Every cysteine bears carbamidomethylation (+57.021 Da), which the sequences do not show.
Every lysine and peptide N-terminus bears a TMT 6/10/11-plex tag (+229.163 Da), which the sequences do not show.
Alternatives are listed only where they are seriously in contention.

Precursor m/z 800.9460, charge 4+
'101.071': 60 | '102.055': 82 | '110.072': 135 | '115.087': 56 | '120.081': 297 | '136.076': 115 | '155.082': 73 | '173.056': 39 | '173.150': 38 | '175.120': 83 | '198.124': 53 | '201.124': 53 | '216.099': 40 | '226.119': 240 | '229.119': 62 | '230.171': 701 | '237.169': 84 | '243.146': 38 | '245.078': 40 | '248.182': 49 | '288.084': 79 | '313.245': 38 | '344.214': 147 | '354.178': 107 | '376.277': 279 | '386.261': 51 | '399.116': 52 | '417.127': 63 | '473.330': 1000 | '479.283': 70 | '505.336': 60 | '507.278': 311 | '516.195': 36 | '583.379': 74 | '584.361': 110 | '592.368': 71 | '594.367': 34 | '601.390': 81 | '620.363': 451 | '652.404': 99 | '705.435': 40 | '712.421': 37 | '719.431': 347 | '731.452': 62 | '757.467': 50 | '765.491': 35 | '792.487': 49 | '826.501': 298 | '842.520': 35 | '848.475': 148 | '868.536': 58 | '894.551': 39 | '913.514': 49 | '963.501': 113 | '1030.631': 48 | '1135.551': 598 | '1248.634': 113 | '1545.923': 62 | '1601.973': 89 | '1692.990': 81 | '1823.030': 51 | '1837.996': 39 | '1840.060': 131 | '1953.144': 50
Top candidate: NYIVEDGDIIFFKFNTPQQPK 0.99
Mods: only the fixed ones; Calculated mass: 3199.7526 Da; Precursor error: +0.7 ppm; Matched intensity: 85%; Cleavages seen: 15 of 20; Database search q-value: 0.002; From protein: Obg-like ATPase 1 (OLA1, Q9NTK5); Position in protein: 374-394; Taxon: Homo sapiens; Neutral mass: 3199.755 Da
Marked peaks:
m/z 101.071: imm Q
m/z 102.055: imm E
m/z 120.081: imm F
m/z 136.076: imm Y
m/z 173.056: int DG
m/z 198.124: int PQ-28
m/z 201.124: int VE-28
m/z 216.099: int NT
m/z 226.119: int PQ
m/z 229.119: int VE
m/z 230.171: tag ion
m/z 237.169: y2(2+)
m/z 245.078: int ED
m/z 288.084: int DGD
m/z 344.214: b1
m/z 354.178: int PQQ
m/z 376.277: y1
m/z 417.127: int EDGD
m/z 473.330: y2
m/z 479.283: a2
m/z 505.336: int FK
m/z 507.278: b2
m/z 583.379: y3-18
m/z 584.361: y3-17
m/z 592.368: a3
m/z 601.390: y3
m/z 620.363: b3
m/z 652.404: int FFK
m/z 712.421: y4-17
m/z 719.431: b4
m/z 765.491: int IFFK
m/z 826.501: y5
m/z 848.475: b5
m/z 963.501: b6
m/z 1135.551: b8
m/z 1248.634: b9
m/z 1545.923: y9
m/z 1692.990: y10
m/z 1823.030: y11-17
m/z 1840.060: y11
m/z 1953.144: y12

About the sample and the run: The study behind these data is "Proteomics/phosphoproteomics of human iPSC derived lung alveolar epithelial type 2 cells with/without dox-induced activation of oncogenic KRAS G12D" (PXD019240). The specimen is from Homo sapiens. Recorded for this sample: strain: iPSC line with NKX2-1 GFP and SFTPC tdTomato reporters; material: iPSC-derived alveolar epithelial type 2 cells; genotype: doxycycline-inducible KRAS G12D in AAVS1; extract: whole proteome; tmt mix: doxycycline vs vehicle. Cleaved with trypsin. The mass spectrometer was Q Exactive HF-X. Processing: isotope clusters collapsed and converted to charge 1; other peaks left as measured.